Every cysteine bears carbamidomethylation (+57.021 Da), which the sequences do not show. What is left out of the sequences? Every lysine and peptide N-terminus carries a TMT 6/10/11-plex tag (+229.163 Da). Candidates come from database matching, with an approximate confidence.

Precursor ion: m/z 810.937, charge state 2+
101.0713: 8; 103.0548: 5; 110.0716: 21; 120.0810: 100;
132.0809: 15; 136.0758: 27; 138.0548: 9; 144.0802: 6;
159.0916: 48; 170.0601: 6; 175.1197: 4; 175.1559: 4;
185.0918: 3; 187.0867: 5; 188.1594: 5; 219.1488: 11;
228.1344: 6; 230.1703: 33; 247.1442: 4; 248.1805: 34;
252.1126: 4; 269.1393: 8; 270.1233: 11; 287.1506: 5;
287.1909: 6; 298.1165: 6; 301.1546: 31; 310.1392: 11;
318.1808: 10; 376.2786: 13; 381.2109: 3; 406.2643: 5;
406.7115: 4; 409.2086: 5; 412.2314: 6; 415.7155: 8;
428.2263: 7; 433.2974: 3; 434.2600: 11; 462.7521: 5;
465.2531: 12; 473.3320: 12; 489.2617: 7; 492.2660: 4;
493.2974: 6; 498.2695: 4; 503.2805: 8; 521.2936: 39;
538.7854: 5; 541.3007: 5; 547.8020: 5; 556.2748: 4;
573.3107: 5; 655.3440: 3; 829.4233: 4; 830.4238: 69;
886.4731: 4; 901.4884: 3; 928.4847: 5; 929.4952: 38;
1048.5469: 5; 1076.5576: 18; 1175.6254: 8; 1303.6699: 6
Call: GFSPPDVFVQWL (99%)
Calculated monoisotopic mass: 1619.8551 Da; Bond coverage: 8 of 11; Residues the ladder does not order: P4-D6, W11-L12
Peaks accounted for:
101.0713: 8 (imm. Q); 103.0548: 5 (n/a); 110.0716: 21 (n/a); 120.0810: 100 (imm. F);
132.0809: 15 (n/a); 136.0758: 27 (n/a); 138.0548: 9 (n/a); 144.0802: 6 (n/a);
159.0916: 48 (imm. W); 170.0601: 6 (n/a); 175.1197: 4 (n/a); 175.1559: 4 (n/a);
185.0918: 3 (SP internal); 187.0867: 5 (n/a); 188.1594: 5 (n/a); 219.1488: 11 (VF-CO internal);
228.1344: 6 (VQ internal); 230.1703: 33 (intact tag); 247.1442: 4 (VF internal); 248.1805: 34 (n/a);
252.1126: 4 (n/a); 269.1393: 8 (n/a); 270.1233: 11 (n/a); 287.1506: 5 (n/a);
287.1909: 6 (b1); 298.1165: 6 (n/a); 301.1546: 31 (n/a); 310.1392: 11 (PPD internal);
318.1808: 10 (y2); 376.2786: 13 (n/a); 381.2109: 3 (n/a); 406.2643: 5 (a2);
406.7115: 4 (n/a); 409.2086: 5 (PPDV internal); 412.2314: 6 (n/a); 415.7155: 8 (n/a);
428.2263: 7 (y3-H2O); 433.2974: 3 (n/a); 434.2600: 11 (b2); 462.7521: 5 (n/a);
465.2531: 12 (n/a); 473.3320: 12 (n/a); 489.2617: 7 (n/a); 492.2660: 4 (n/a);
493.2974: 6 (a3); 498.2695: 4 (n/a); 503.2805: 8 (b3-H2O); 521.2936: 39 (b3);
538.7854: 5 (n/a); 541.3007: 5 (n/a); 547.8020: 5 (n/a); 556.2748: 4 (PPDVF internal);
573.3107: 5 (n/a); 655.3440: 3 (PPDVFV internal); 829.4233: 4 (n/a); 830.4238: 69 (b6);
886.4731: 4 (n/a); 901.4884: 3 (n/a); 928.4847: 5 (n/a); 929.4952: 38 (b7);
1048.5469: 5 (n/a); 1076.5576: 18 (b8); 1175.6254: 8 (b9); 1303.6699: 6 (b10)

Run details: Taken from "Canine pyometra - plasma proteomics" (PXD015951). Species: Canis lupus familiaris. The peptides come from proteins digested with trypsin. Acquired on Q Exactive Plus.